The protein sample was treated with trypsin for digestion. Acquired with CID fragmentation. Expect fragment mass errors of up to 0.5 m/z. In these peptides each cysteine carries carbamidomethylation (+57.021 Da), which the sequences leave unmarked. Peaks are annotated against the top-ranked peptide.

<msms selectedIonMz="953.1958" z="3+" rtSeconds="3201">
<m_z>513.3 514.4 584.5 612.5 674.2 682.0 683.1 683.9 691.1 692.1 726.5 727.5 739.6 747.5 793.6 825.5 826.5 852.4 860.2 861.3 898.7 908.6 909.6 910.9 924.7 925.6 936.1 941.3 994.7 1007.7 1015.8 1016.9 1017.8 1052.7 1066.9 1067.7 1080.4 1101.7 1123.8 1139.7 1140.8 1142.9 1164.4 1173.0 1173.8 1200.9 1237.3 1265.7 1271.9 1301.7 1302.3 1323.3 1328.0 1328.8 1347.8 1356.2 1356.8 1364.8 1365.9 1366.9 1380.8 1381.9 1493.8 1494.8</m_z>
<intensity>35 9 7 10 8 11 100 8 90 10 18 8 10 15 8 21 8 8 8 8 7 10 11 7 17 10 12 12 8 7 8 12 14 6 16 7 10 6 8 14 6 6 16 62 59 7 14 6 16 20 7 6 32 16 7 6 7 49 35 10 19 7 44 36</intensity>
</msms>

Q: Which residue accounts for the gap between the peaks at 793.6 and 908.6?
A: Measured gap 115.0 versus residue mass 115.0: a match to aspartate (D).

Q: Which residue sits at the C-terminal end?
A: It is lysine (K).

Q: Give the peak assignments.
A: 513.3 y5 | 514.4 y5 M+1 | 612.5 y6 | 683.1 y13^2 | 691.1 b12^2 | 726.5 y7 | 727.5 y7 M+1 | 739.6 y14^2 | 747.5 b13^2 | 793.6 b7 | 825.5 y8 | 826.5 y8 M+1 | 860.2 b15^2 | 908.6 b8 | 924.7 y9 | 925.6 y9 M+1 | 1052.7 y10 | 1066.9 b19^2 | 1123.8 b20^2 | 1139.7 y11 | 1140.8 y11 M+1 | 1164.4 b21-18^2 | 1173.0 b21^2 | 1265.7 b11 | 1328.0 b24^2 | 1356.2 b25^2 | 1364.8 y13 | 1365.9 y13 M+1 | 1380.8 b12 or y25^2 | 1493.8 b13 | 1494.8 b13 M+1

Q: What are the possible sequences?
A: PRAIEILDEEVDIPQSQVVNVPVIGK
Confidence in the match: almost certain
Could also be: none in contention

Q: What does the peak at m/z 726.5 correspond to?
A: The ion at m/z 726.5 is y7, corresponding to the last 7 residues (NVPVIGK), charge 1+.

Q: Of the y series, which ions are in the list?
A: y5, y6, y7, y8, y9, y10, y11, y13 and y14.

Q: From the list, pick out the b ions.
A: b7, b8, b11, b12, b13, b15, b19, b20, b21, b24 and b25.

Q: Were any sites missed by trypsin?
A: 1 missed: after R2.